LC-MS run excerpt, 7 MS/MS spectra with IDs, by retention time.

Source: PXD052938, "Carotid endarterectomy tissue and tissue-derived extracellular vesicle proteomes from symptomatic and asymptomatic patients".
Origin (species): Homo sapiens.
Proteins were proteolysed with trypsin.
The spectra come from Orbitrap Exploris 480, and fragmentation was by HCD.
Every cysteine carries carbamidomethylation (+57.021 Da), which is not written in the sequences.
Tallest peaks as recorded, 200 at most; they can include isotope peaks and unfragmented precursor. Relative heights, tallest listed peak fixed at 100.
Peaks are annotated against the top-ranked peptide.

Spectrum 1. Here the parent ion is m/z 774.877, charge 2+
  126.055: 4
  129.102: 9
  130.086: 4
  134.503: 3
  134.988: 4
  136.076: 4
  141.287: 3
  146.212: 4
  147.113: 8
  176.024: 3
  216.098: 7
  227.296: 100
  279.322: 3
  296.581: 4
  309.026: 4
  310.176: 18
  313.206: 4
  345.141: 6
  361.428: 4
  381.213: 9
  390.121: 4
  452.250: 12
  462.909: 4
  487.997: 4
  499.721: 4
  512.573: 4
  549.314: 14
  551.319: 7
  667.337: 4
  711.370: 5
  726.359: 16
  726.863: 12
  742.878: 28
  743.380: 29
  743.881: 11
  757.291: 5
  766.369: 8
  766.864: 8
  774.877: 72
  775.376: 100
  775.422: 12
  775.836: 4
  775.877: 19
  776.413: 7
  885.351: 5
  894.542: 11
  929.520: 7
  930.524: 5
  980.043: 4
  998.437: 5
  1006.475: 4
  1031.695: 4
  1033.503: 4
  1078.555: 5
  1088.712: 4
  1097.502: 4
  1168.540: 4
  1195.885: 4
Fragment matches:
147.113: y1 +K
310.176: y2 +Y
381.213: y3 +A
452.250: y4 +A
551.319: y5 +V
929.520: y8 +HQL
667.337: y11^2 +EQM(ox)
216.098: b2 +TN
345.141: b3 +E
757.291: b6 +QM(ox)H
885.351: b7 +Q
998.437: b8 +L
499.721: b8^2
1097.502: b9 +V
1168.540: b10 +A
129.102: y1-H2O
130.086: y1-NH3
1033.503: b9-CH4SO
742.878: p-CH4SO^2
766.369: p-NH3^2
774.877: p^2
136.076: imm(Y)
743.380: p-CH4SO^2+i
743.881: p-CH4SO^2+2i
766.864: p-NH3^2+i
775.376: p^2+i
775.877: p^2+2i
930.524: y8+i
What it could be: {"TNEQM(ox)HQLVAAYK": "confident, 99%"}
Modifications: oxidation on M5
Calculated mass: 1547.7402 Da
Matched intensity: 61%
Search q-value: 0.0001
Protein: Annexin A6 (ANXA6, P08133)
Residues: 123-135
Residues whose order the peaks leave open: T1-N2, Q4-M5

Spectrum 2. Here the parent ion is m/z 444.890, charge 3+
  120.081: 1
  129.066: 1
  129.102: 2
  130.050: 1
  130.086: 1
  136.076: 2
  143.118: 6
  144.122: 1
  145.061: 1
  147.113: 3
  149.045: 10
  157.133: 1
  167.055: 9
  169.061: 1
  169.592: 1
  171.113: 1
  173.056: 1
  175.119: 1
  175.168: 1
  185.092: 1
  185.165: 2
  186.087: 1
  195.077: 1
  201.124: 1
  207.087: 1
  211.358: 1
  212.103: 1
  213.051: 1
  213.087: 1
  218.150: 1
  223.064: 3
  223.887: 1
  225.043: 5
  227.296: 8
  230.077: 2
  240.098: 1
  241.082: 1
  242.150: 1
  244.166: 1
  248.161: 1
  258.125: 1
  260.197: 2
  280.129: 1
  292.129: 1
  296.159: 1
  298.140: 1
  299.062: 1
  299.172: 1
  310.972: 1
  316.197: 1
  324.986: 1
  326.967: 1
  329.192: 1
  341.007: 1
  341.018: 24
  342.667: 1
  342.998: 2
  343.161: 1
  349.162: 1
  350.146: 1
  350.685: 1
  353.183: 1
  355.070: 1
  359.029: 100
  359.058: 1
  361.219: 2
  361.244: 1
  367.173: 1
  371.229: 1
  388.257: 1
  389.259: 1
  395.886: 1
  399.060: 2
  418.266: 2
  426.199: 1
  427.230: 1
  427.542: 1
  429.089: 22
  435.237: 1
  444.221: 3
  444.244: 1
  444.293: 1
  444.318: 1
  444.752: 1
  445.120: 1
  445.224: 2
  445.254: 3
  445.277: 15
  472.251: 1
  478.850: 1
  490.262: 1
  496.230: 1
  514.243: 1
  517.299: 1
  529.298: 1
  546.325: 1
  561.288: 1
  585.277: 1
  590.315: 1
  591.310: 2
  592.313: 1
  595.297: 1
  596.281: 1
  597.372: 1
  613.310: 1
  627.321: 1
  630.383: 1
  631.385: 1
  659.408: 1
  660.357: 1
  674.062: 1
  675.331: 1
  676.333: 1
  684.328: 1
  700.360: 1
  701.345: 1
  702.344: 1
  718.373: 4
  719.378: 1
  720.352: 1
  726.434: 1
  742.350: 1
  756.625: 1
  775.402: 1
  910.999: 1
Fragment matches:
175.119: y1 +R
361.219: y3 +SV
490.262: y4 +E
591.310: y5 +T
296.159: y5^2
720.352: y6 +E
367.173: b3 +QHT
514.243: b4 +F
613.310: b5 +V
742.350: b6 +E
472.251: y4-H2O
702.344: y6-H2O
349.162: b3-H2O
350.146: b3-NH3
496.230: b4-H2O
595.297: b5-H2O
596.281: b5-NH3
120.081: imm(F)
592.313: y5+i
What it could be: {"QHTFVETESVR": "probable, 90%"}
Modifications: none
Calculated mass: 1331.6470 Da
Matched intensity: 6%
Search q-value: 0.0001
Protein: Coatomer subunit delta (ARCN1, P48444)
Residues: 45-55
Residues whose order the peaks leave open: Q1-T3, S9-V10

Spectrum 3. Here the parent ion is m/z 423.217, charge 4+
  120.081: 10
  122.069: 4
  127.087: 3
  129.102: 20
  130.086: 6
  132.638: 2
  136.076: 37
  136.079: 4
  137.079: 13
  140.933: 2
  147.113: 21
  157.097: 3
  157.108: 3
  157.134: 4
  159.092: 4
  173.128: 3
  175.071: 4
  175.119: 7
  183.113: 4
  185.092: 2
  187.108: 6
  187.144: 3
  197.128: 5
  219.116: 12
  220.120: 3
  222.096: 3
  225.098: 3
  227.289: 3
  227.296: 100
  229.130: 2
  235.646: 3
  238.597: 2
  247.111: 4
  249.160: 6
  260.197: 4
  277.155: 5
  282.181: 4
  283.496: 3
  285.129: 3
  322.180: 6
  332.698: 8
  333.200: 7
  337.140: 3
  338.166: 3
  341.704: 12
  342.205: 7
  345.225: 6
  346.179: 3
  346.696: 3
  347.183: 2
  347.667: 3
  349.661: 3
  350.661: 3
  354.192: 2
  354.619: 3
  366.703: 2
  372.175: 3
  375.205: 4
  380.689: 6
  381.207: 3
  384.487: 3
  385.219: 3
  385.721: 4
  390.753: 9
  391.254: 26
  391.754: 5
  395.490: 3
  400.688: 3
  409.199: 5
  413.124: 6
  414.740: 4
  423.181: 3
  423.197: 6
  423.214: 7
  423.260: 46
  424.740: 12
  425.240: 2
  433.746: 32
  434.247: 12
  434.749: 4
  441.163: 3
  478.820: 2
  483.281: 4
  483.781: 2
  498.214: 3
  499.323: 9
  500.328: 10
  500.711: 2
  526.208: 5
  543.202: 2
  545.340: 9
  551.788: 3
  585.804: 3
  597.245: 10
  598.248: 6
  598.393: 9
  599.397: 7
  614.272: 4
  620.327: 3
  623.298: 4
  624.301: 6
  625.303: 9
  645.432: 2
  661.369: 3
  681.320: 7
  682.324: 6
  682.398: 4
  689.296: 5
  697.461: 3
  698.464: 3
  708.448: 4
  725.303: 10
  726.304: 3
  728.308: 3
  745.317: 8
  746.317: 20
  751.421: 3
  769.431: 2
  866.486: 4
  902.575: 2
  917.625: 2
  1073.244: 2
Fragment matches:
175.119: y1 +R
345.225: y3 +VA
545.340: y5 +TV
682.398: y6 +H
341.704: y6^2
769.431: y7 +S
385.219: y7^2
866.486: y8 +P
433.746: y8^2
483.281: y9^2 +V
413.124: b3 +DCH
526.208: b4 +L
597.245: b5 +A
725.303: b6 +Q
157.108: y1-H2O
229.130: y2-NH3
332.698: y6-H2O^2
751.421: y7-H2O
498.214: a4
423.214: p^4
333.200: y6-H2O^2+i
342.205: y6^2+i
434.247: y8^2+i
434.749: y8^2+2i
483.781: y9^2+i
598.248: b5+i
726.304: b6+i
What it could be: {"DCHLAQVPSHTVVAR": "confident, 99%"}
Modifications: only the fixed ones
Calculated mass: 1688.8417 Da
Matched intensity: 22%
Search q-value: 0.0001
Protein: Serotransferrin (TF, P02787)
Residues: 259-273
Residues whose order the peaks leave open: D1-H3, T11-V12, V13-A14

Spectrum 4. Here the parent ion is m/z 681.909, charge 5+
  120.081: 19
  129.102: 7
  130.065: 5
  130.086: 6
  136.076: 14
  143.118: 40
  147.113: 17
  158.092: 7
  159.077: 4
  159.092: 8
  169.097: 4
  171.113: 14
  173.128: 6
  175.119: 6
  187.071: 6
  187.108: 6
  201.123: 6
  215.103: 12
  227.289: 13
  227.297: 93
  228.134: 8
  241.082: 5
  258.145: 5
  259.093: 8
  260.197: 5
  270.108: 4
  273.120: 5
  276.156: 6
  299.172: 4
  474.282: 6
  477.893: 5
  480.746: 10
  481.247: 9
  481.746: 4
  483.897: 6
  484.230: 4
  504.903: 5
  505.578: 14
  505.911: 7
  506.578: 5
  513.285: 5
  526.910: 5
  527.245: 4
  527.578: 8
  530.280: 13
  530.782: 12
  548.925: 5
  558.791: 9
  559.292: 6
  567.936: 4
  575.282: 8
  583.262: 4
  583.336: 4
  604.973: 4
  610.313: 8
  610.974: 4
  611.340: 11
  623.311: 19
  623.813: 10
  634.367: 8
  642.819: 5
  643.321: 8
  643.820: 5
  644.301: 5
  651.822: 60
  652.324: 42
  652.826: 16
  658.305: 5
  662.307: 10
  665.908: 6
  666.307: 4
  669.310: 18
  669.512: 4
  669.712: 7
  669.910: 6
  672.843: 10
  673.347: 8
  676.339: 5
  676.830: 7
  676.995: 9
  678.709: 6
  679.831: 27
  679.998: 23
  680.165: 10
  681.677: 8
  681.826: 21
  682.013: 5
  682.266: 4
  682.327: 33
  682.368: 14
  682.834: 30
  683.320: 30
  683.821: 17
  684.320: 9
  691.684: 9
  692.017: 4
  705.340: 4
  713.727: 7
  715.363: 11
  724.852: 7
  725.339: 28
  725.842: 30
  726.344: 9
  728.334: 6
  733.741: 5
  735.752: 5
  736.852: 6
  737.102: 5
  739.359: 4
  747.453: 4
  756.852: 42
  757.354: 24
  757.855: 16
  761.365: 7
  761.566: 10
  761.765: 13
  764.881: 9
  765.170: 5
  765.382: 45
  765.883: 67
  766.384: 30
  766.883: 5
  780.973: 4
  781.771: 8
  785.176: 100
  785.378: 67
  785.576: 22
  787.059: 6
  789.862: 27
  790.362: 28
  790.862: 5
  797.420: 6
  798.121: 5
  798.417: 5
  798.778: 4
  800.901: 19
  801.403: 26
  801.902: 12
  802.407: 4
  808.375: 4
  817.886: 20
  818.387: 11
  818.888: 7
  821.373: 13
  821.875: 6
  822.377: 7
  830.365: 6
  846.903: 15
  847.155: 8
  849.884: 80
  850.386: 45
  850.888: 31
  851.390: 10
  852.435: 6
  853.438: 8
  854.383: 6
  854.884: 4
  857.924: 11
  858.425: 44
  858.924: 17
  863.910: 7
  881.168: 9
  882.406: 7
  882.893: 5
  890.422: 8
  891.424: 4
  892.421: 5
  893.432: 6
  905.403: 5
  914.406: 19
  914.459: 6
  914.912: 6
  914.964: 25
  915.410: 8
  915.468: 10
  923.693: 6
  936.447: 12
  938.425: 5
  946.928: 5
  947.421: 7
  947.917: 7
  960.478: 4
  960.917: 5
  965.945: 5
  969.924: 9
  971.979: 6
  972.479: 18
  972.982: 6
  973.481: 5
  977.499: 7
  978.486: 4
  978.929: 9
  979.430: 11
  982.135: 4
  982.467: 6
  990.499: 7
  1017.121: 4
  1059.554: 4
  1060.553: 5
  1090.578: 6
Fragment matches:
147.113: y1 +K
276.156: y2 +E
575.282: y10^2
756.852: y13^2 +FSE
504.903: y13^3
821.373: y14^2 +E
849.884: y15^2 +G
914.406: y16^2 +E
978.929: y17^2 +E
474.282: b4
611.340: b5 +H
797.420: b6 +W
960.478: b7 +Y
480.746: b7^2
1059.554: b8 +V
530.280: b8^2
558.791: b9^2 +G
623.311: b10^2 +E
651.822: b11^2 +G
725.339: b12^2 +M(ox)
483.897: b12^3
789.862: b13^2 +E
526.910: b13^3
854.383: b14^2 +E
882.893: b15^2 +G
947.421: b16^2 +E
129.102: y1-H2O
130.086: y1-NH3
258.145: y2-H2O
858.425: y8-CH4SO
724.852: y13-CH4SO^2
817.886: y15-CH4SO^2
882.406: y16-CH4SO^2
946.928: y17-CH4SO^2
969.924: y17-H2O^2
642.819: b11-H2O^2
120.081: imm(F)
136.076: imm(Y)
159.092: imm(W)
481.247: b7^2+i
481.746: b7^2+2i
484.230: b12^3+i
527.245: b13^3+i
527.578: b13^3+2i
530.782: b8^2+i
559.292: b9^2+i
623.813: b10^2+i
643.321: b11-H2O^2+i
643.820: b11-H2O^2+2i
652.324: b11^2+i
652.826: b11^2+2i
725.842: b12^2+i
726.344: b12^2+2i
757.354: y13^2+i
757.855: y13^2+2i
790.362: b13^2+i
790.862: b13^2+2i
798.417: b6+i
818.387: y15-CH4SO^2+i
818.888: y15-CH4SO^2+2i
821.875: y14^2+i
822.377: y14^2+2i
850.386: y15^2+i
850.888: y15^2+2i
851.390: y15^2+3i
854.884: b14^2+i
914.912: y16^2+i
915.410: y16^2+2i
947.917: b16^2+i
979.430: y17^2+i
1060.553: b8+i
What it could be: {"RAFVHWYVGEGM(ox)EEGEFSEAREDM(ox)AALEK": "confident, 98%"}
Modifications: oxidation on M12 and oxidation on M24
Calculated mass: 3404.5078 Da
Matched intensity: 40%
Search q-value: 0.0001
Residues whose order the peaks leave open: R1-V4, F17-E19, A20-L27

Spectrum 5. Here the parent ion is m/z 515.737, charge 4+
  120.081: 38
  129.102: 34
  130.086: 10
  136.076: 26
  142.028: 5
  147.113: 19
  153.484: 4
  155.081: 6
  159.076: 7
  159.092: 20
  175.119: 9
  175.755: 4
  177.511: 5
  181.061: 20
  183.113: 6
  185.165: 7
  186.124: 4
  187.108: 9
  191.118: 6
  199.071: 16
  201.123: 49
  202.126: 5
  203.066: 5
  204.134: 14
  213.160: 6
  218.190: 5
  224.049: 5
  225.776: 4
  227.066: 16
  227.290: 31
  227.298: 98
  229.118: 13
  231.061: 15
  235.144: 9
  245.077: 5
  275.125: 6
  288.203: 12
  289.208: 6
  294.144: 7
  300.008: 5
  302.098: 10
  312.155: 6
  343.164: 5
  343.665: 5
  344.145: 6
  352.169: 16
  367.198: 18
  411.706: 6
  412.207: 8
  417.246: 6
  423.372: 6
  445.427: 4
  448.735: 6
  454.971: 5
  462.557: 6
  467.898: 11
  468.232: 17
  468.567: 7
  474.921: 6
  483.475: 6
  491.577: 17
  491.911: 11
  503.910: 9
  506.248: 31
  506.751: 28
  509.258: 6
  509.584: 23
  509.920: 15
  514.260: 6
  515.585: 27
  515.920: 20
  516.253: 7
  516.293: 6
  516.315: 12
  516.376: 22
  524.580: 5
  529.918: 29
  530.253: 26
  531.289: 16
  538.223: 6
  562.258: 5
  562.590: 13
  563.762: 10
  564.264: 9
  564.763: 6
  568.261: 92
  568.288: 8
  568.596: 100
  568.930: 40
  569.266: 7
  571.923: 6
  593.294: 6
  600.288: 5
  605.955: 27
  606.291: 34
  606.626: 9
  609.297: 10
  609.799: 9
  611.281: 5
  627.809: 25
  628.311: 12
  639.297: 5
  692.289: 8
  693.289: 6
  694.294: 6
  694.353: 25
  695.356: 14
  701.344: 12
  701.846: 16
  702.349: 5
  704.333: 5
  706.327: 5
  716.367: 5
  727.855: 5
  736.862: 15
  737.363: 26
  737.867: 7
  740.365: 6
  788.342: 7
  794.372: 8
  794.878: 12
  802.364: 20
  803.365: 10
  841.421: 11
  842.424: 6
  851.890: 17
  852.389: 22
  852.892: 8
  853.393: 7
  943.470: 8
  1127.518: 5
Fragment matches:
147.113: y1 +K
204.134: y2 +G
367.198: y3 +Y
593.294: y5 +PE
740.365: y6 +F
448.735: y7^2 +R
506.248: y8^2 +D
563.762: y9^2 +D
627.809: y10^2 +K
701.344: y11^2 +F
467.898: y11^3
736.862: y12^2 +A
491.577: y12^3
794.372: y13^2 +D
529.918: y13^3
851.890: y14^2 +D
568.261: y14^3
605.955: y15^3 +L
483.475: y16^4 +D
245.077: b2 +ED
129.102: y1-H2O
130.086: y1-NH3
186.124: y2-H2O
187.108: y2-NH3
727.855: y12-H2O^2
227.066: b2-H2O
302.098: internal DDA
344.145: internal DLD
516.253: internal DRFP
120.081: imm(F)
136.076: imm(Y)
468.232: y11^3+i
468.567: y11^3+2i
491.911: y12^3+i
506.751: y8^2+i
530.253: y13^3+i
564.264: y9^2+i
564.763: y9^2+2i
568.596: y14^3+i
568.930: y14^3+2i
569.266: y14^3+3i
606.291: y15^3+i
606.626: y15^3+2i
628.311: y10^2+i
701.846: y11^2+i
702.349: y11^2+2i
737.363: y12^2+i
737.867: y12^2+2i
794.878: y13^2+i
852.389: y14^2+i
852.892: y14^2+2i
853.393: y14^2+3i
What it could be: {"EDLDDAFKDDRFPEYGK": "confident, 99%"}
Modifications: none
Calculated mass: 2058.9171 Da
Matched intensity: 53%
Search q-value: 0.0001
Protein: Tensin-1 (TNS1, Q9HBL0)
Residues: 408-424
Residues whose order the peaks leave open: P13-E14

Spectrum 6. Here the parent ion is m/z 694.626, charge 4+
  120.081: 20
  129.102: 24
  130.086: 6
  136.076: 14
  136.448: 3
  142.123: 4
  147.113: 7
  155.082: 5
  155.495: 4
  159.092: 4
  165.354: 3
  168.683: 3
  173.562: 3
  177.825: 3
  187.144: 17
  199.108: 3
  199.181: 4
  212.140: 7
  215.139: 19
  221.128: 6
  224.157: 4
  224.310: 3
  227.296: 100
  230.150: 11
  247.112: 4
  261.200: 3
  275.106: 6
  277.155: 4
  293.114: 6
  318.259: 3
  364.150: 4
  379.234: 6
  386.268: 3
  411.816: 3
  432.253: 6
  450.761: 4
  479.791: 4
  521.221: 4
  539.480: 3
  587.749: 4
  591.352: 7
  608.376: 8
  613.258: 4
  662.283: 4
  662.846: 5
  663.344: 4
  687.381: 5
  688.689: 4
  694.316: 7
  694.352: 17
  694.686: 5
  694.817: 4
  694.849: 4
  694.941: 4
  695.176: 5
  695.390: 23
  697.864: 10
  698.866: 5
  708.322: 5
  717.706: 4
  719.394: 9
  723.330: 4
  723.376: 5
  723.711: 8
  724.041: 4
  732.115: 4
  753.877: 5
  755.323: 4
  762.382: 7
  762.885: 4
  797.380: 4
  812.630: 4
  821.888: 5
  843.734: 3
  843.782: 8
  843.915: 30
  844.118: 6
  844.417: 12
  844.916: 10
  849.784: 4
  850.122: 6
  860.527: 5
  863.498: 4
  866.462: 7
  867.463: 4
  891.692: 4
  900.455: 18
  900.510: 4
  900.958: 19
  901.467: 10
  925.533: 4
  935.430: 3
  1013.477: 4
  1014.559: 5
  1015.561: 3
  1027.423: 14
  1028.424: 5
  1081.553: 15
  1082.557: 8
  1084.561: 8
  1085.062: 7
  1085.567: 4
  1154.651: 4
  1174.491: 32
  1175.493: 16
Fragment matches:
147.113: y1 +K
719.394: y6
866.462: y7 +F
1081.553: y9 +SQ
697.864: y12^2 +AEL
762.382: y13^2 +E
843.915: y14^2 +Y
900.455: y15^2 +L
1084.561: y19^2
723.376: y19^3
230.150: b2 +TK
608.376: b6
863.498: b9 +PGT
432.253: b9^2
129.102: y1-H2O
130.086: y1-NH3
753.877: y13-NH3^2
212.140: b2-H2O
591.352: b6-NH3
479.791: b10-H2O^2
364.150: internal YEA
379.234: internal PPLA
120.081: imm(F)
136.076: imm(Y)
723.711: y19^3+i
724.041: y19^3+2i
762.885: y13^2+i
844.417: y14^2+i
844.916: y14^2+2i
867.463: y7+i
900.958: y15^2+i
901.467: y15^2+2i
1082.557: y9+i
1085.062: y19^2+i
1085.567: y19^2+2i
What it could be: {"TKPPLAPGTILYEAELSQFSEDIKK": "probable, 90%"}
Modifications: none
Calculated mass: 2774.4742 Da
Matched intensity: 40%
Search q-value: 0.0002
Protein: Protein Niban 1 (NIBAN1, Q9BZQ8)
Residues: 61-85
Residues whose order the peaks leave open: T1-K2, P3-A6, P7-T9, A14-L16, S17-Q18, S20-K24

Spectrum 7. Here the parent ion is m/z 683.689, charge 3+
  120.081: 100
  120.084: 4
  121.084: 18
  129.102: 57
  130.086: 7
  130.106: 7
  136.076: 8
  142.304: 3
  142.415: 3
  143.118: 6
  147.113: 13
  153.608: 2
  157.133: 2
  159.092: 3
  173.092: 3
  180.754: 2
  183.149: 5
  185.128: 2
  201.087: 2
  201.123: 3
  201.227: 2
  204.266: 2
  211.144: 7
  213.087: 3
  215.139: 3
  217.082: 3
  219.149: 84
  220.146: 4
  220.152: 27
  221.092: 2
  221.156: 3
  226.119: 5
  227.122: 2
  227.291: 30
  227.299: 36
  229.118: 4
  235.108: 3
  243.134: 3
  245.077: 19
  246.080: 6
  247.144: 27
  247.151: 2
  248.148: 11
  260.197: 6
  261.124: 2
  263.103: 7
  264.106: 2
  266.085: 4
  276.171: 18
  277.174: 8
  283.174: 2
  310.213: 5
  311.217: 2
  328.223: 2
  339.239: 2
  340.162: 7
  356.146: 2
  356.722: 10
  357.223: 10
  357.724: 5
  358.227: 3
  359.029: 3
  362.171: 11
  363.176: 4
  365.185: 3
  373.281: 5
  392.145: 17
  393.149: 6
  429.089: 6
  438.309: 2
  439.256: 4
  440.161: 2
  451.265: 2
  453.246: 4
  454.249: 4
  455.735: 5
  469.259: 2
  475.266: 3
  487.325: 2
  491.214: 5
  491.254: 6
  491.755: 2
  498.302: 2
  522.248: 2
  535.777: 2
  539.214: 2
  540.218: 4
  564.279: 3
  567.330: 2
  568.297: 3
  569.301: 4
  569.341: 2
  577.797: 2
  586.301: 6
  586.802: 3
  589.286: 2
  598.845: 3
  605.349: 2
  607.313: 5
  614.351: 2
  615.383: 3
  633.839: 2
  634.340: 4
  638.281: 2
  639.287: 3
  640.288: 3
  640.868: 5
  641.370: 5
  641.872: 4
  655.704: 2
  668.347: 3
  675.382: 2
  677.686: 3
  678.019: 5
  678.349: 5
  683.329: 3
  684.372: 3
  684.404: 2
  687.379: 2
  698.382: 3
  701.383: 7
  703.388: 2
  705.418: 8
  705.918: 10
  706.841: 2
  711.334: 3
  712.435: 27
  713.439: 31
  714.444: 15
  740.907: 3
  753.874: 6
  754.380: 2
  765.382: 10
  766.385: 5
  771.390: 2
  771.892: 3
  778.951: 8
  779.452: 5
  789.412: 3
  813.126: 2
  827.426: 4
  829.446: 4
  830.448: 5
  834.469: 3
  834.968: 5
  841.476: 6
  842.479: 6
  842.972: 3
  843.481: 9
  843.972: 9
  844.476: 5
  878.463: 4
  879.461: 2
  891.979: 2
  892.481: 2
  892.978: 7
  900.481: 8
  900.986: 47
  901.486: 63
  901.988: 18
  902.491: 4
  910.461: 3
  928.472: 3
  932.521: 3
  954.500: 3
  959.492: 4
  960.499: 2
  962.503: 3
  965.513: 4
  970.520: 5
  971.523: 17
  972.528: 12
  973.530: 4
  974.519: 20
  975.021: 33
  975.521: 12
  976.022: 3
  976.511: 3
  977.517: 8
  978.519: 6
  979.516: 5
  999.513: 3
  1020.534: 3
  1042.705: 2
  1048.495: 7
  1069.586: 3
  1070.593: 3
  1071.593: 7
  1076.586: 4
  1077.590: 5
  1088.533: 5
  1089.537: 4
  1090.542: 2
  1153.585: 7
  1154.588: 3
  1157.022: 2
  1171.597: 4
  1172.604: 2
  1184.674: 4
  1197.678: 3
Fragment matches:
147.113: y1 +K
365.185: y3 +AM(ox)
607.313: y5 +IE
765.382: y7 +SA
878.463: y8 +I
498.302: b4
569.341: b5 +A
698.382: b6 +E
827.426: b7 +E
928.472: b8 +T
999.513: b9 +A
535.777: b10^2 +A
1171.597: b11 +T
586.301: b11^2
129.102: y1-H2O
130.086: y1-NH3
614.351: y6-CH4SO
701.383: y7-CH4SO
276.171: b5-H2O^2
910.461: b8-H2O
455.735: b8-H2O^2
491.254: b9-H2O^2
1153.585: b11-H2O
633.839: b12-H2O^2
900.481: a8
677.686: p-H2O^3
678.019: p-NH3^3
130.106: y1-H2O+i
491.755: b9-H2O^2+i
586.802: b11^2+i
678.349: p-NH3^3+i
766.385: y7+i
879.461: y8+i
1154.588: b11-H2O+i
1172.604: b11+i
What it could be: {"DRLLAEETAATISAIEAM(ox)K": "probable, 90%"}
Modifications: oxidation on M18
Calculated mass: 2048.0460 Da
Matched intensity: 16%
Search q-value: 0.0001
Protein: Myosin phosphatase Rho-interacting protein (MPRIP, Q6WCQ1)
Residues: 758-776
Residues whose order the peaks leave open: D1-L4, S13-A14, I15-E16, A17-M18
Probable second peptide in the scan: VFDEFKPLVEEPQNLIK, 3+, precursor 682.37. Ions: b2 247.144, y2 260.197, b3 362.171, y3 373.281, y4 487.325, b4 491.214, y5 615.383, b5 638.281, y6 712.435, y7 841.476, y8 970.520, b8 976.511, y9 1069.586